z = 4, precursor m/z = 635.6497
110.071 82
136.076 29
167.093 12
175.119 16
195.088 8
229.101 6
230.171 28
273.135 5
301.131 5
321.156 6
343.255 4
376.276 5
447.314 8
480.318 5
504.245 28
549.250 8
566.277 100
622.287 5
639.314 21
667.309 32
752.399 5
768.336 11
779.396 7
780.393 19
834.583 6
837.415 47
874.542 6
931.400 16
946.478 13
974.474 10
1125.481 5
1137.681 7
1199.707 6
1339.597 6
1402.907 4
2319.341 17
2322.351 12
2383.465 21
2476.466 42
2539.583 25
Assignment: (+229.16)-IHK(+229.16)NADGK(+229.16)IISLDAK(+229.16)
Chance of being right: 90%
Alternatives: n/a
Modifications: a TMT 6/10/11-plex tag on the N-terminus, a TMT 6/10/11-plex tag on K3, a TMT 6/10/11-plex tag on K8 and a TMT 6/10/11-plex tag on K15
Monoisotopic mass: 2538.5669 Da
Precursor error: +1.1 ppm
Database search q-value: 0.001
Taxon: Homo sapiens
Precursor neutral mass: 2538.570 Da
Explained peaks: 110.071 [immonium H] | 230.171 [cleaved tag] | 343.255 [b1] | 376.276 [y1] | 447.314 [y2] | 480.318 [b2] | 1137.681 [b6] | 1402.907 [y9] | 2539.583 [precursor]

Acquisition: Sample organism: Homo sapiens. The sample: strain: iPSC line with NKX2-1 GFP and SFTPC tdTomato reporters; material: iPSC-derived alveolar epithelial type 2 cells; genotype: doxycycline-inducible KRAS G12D in AAVS1; extract: whole proteome; tmt mix: doxycycline vs vehicle. Enzyme: trypsin. MS instrument: Q Exactive HF-X. Fragment m/z values are singly charged equivalents where a charge could be assigned, and as recorded otherwise.